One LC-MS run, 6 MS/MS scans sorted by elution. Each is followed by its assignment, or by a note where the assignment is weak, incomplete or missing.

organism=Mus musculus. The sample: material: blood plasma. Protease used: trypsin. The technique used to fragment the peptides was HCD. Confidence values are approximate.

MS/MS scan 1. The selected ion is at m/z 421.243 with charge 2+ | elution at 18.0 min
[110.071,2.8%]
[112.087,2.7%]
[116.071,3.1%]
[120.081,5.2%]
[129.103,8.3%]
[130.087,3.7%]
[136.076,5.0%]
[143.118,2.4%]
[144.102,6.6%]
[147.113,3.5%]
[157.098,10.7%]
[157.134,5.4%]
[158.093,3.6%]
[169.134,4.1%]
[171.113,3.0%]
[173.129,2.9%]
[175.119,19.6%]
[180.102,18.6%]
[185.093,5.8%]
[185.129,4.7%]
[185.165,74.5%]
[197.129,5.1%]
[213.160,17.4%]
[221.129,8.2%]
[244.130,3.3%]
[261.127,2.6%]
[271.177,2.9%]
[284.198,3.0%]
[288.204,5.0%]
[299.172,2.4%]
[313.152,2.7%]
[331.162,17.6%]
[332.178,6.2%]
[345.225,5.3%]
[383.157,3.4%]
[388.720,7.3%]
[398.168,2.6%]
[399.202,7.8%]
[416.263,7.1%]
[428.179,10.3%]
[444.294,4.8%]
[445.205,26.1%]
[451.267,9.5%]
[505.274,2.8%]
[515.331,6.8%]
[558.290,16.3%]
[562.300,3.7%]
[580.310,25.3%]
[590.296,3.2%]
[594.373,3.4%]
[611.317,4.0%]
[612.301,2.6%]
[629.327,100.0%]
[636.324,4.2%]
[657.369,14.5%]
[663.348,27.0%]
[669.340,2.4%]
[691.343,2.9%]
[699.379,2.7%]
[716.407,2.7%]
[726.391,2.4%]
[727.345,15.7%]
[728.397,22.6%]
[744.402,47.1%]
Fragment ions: y1 +K at 147.113, y2 +D(-h2o) at 244.130, y3 +S at 331.162, y4 +N at 445.205, y5 +L at 558.290, y6 +A at 629.327, y7 +V at 728.397, b2 +LV at 213.160, b3 +A at 284.198, y1-H2O at 129.103, y1-NH3 at 130.087, y3-H2O at 313.152, y4-NH3 at 428.179, y6-H2O at 611.317, y6-NH3 at 612.301, a2 at 185.165, int. VA-CO at 143.118, int. AL-CO at 157.134, int. VA at 171.113, int. AL at 185.129, int. ALN at 299.172
ID: LVALNSD(-h2o)K
Posterior probability: 75%
Next best: LVALNS(-h2o)DK - 15%
The site of the modification is ambiguous.
Neutral mass: 840.471 Da

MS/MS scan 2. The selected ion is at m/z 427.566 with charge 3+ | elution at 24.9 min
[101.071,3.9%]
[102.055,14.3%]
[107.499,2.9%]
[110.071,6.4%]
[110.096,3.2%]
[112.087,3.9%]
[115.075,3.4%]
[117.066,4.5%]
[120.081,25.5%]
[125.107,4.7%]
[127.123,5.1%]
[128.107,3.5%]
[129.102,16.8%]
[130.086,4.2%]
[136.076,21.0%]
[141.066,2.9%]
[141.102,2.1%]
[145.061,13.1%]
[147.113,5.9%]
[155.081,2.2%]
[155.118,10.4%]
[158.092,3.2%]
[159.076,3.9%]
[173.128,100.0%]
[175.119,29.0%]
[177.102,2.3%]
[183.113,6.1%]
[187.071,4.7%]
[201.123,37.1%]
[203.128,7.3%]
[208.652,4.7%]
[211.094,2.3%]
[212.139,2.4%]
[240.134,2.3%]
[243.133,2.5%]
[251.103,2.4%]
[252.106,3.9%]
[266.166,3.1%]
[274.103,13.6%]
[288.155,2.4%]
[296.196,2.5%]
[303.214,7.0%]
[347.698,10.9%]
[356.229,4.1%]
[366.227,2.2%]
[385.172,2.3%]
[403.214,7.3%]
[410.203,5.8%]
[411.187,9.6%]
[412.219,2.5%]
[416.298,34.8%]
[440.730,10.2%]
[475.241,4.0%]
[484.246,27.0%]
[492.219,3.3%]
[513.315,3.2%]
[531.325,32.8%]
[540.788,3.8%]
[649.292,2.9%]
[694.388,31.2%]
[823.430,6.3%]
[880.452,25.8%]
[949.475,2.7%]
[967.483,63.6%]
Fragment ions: y1 +R at 175.119, y6 at 823.430, y6^2+ at 412.219, y7 +G at 880.452, y7^2+ at 440.730, y8 +S at 967.483, y8^2+ at 484.246, y9^2+ +L at 540.788, b2 +IS at 201.123, b7 at 694.388, b7^2+ at 347.698, y1-NH3 at 158.092, y8-H2O at 949.475, y8-H2O^2+ at 475.241, b2-H2O at 183.113, b3-H2O at 296.196, a2 at 173.128, int. SG-CO at 117.066, int. SG at 145.061, int. SLS at 288.155, imm. H at 110.071, imm. R-NH3 at 112.087, imm. F at 120.081
ID: ISLSGVHH(cam)FAR
Posterior probability: 50%
Next best: ISLSGVH(cam)HFAR - 20%
The site of the modification is ambiguous.
Neutral mass: 1279.676 Da

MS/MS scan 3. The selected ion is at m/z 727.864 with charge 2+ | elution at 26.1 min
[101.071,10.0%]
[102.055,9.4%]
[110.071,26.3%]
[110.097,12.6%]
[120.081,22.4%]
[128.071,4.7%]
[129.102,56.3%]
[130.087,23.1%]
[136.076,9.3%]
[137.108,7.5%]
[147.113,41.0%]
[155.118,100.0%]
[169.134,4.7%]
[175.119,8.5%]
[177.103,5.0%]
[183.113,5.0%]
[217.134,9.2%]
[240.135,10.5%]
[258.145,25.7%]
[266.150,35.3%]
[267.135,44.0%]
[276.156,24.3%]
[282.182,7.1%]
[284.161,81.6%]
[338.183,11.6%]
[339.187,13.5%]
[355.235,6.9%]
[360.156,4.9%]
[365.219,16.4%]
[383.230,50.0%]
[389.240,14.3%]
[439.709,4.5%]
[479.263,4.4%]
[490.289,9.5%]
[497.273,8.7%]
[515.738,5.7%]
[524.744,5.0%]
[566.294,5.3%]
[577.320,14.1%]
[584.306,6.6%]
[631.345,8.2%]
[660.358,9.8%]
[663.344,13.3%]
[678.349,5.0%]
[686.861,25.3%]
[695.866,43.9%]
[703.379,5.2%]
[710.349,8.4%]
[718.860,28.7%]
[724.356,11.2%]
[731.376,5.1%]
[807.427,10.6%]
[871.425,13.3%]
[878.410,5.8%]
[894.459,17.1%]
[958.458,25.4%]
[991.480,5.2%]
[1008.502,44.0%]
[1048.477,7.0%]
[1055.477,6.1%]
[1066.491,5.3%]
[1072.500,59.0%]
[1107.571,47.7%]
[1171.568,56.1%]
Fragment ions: y1 +K at 147.113, y2 +E at 276.156, y3 +L at 389.240, y4 +T at 490.289, y5 +S at 577.320, y6 +M(ox) at 724.356, y7 +F at 871.425, y8 +S at 958.458, y9 +N at 1072.500, y10 +V at 1171.568, b2 +(+26)-EK at 284.161, b3 +V at 383.230, b4 +N at 497.273, b5 +S at 584.306, b6 +F at 731.376, b7 +M(ox) at 878.410, b7^2+ at 439.709, b9 +ST at 1066.491, y1-H2O at 129.102, y1-NH3 at 130.087, y2-H2O at 258.145, y6-CH4SO at 660.358, y7-CH4SO at 807.427, y8-CH4SO at 894.459, y9-CH4SO at 1008.502, y9-NH3 at 1055.477, y10-CH4SO at 1107.571, b2-H2O at 266.150, b2-NH3 at 267.135, b3-H2O at 365.219, b4-H2O at 479.263, b5-H2O at 566.294, b9-H2O at 1048.477, b9-H2O^2+ at 524.744, a1 at 128.071, a3 at 355.235, a6 at 703.379, parent-CH4SO^2+ at 695.866, parent-H2O^2+ at 718.860, imm. E at 102.055, imm. F at 120.081
ID: (+26)-EKVNSFM(ox)STLEK
Posterior probability: 90%
Monoisotopic mass: 1453.7123 Da
Bond coverage: 10 of 11
Neutral mass: 1453.713 Da

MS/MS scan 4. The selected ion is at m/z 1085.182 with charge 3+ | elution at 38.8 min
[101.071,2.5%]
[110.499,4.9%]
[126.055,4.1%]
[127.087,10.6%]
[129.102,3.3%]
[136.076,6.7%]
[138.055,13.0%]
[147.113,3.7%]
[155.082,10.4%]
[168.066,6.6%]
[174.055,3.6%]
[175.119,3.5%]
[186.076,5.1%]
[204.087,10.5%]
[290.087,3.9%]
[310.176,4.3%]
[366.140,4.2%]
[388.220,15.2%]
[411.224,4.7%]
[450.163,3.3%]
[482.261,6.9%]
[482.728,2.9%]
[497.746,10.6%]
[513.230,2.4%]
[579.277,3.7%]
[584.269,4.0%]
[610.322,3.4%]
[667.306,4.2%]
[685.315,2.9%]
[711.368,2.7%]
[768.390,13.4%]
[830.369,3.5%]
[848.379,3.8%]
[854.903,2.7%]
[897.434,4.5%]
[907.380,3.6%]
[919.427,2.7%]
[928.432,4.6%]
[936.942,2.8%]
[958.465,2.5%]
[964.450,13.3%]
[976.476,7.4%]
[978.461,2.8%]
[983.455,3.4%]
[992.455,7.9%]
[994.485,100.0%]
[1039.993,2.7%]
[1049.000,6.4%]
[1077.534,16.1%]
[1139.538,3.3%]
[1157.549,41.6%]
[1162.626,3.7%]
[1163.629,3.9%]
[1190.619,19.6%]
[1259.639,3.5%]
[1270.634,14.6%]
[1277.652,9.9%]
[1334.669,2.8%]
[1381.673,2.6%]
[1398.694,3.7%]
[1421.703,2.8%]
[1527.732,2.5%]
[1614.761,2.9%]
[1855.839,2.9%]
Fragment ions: y1 +K at 147.113, y2 +Y at 310.176, y3 +T at 411.224, y4 +A at 482.261, y5 +Q at 610.322, y6 +T at 711.368, y7 +G at 768.390, y8 +E at 897.434, y9 +P at 994.485, y9^2+ at 497.746, y10 +Y at 1157.549, y10^2+ at 579.277, y11 +L at 1270.634, y12 +Q at 1398.694, y13 +E at 1527.732, y14 +S at 1614.761, b2 +GP at 155.082, b9 at 964.450, b9^2+ at 482.728, b10 +I at 1077.534, b11 +L at 1190.619, b12 +S at 1277.652, b13 +G at 1334.669, b14 +S at 1421.703, b17 +W(diox)SE at 1855.839, b17^2+ at 928.432, b18^2+ +Q at 992.455, b19^2+ +L at 1049.000, y1-H2O at 129.102, y9-H2O at 976.476, y10-H2O at 1139.538, y12-NH3 at 1381.673, b12-H2O at 1259.639, b16-H2O^2+ at 854.903, b17-H2O^2+ at 919.427, b18-H2O^2+ at 983.455, b19-H2O^2+ at 1039.993, a2 at 127.087, a11 at 1162.626, int. SGSW(diox) at 450.163, int. PEGTQ at 513.230, int. PEGTQA at 584.269, imm. Q at 101.071, imm. Y at 136.076, a11 isotope at 1163.629
ID: GPPPRENSEILSGSW(diox)SEQLYPEGTQATYK
Posterior probability: 90%
Monoisotopic mass: 3252.5211 Da
Bond coverage: 21 of 28
Neutral mass: 3252.524 Da

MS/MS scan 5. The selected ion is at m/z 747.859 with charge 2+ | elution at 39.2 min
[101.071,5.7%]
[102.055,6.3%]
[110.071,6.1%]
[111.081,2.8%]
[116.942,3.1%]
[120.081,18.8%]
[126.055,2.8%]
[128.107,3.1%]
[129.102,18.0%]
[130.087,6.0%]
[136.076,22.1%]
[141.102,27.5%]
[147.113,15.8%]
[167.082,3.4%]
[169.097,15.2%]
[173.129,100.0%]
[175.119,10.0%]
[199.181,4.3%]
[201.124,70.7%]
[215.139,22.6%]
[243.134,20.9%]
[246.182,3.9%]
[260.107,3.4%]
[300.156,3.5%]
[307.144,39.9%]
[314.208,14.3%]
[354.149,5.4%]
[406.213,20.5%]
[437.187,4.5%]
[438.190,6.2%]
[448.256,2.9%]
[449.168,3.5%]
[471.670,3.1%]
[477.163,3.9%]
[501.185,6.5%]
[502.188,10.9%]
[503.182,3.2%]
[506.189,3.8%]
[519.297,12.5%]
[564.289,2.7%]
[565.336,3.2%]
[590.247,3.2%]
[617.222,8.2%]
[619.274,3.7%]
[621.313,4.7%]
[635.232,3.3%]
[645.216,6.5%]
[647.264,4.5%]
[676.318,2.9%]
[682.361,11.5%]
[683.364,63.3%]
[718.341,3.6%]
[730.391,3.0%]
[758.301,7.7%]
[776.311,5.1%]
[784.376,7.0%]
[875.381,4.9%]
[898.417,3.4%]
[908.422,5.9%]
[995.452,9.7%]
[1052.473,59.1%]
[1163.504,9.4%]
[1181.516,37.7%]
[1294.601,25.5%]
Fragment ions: y1 +K at 147.113, y2 +C(cam) at 307.144, y3 +V at 406.213, y4 +L at 519.297, y5 +Y at 682.361, y7 +D(-h2o)E at 908.422, y8 +S at 995.452, y9 +G at 1052.473, y10 +E at 1181.516, y11 +L at 1294.601, b2 +SI at 201.124, b3 +L at 314.208, y1-H2O at 129.102, y1-NH3 at 130.087, y10-H2O at 1163.504, a2 at 173.129, int. LE-CO at 215.139, int. LE at 243.134, int. VC(cam) at 260.107, int. LEG at 300.156, int. SD(-h2o)EY at 477.163, imm. E at 102.055, imm. Y at 136.076
ID: SILEGSD(-h2o)EYLVC(cam)K
Posterior probability: 65%
Next best: SILEGSDE(-h2o)YLVC(cam)K - 20%
The site of the modification is ambiguous.
Neutral mass: 1493.703 Da

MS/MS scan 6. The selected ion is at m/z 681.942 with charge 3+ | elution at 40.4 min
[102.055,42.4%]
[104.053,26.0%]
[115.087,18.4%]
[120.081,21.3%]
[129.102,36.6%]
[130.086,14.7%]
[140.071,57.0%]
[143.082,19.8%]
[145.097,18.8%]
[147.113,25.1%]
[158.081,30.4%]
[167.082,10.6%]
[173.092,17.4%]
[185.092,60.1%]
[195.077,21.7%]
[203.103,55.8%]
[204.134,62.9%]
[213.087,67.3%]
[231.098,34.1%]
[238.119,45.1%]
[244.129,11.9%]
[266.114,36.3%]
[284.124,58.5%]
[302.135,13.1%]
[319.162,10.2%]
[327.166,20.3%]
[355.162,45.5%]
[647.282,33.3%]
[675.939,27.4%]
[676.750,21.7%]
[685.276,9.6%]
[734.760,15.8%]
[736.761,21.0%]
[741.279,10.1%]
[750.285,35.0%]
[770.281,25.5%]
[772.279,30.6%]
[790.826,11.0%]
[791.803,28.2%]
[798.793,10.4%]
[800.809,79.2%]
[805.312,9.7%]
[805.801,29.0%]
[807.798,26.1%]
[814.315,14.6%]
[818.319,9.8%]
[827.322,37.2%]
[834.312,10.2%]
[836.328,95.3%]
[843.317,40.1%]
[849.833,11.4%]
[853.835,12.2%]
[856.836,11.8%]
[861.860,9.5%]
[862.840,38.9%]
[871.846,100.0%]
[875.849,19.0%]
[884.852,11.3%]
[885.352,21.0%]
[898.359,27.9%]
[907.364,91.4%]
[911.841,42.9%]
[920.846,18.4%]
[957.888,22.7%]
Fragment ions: no ion series assigned
ID: no reliable match
Neutral mass: 2042.804 Da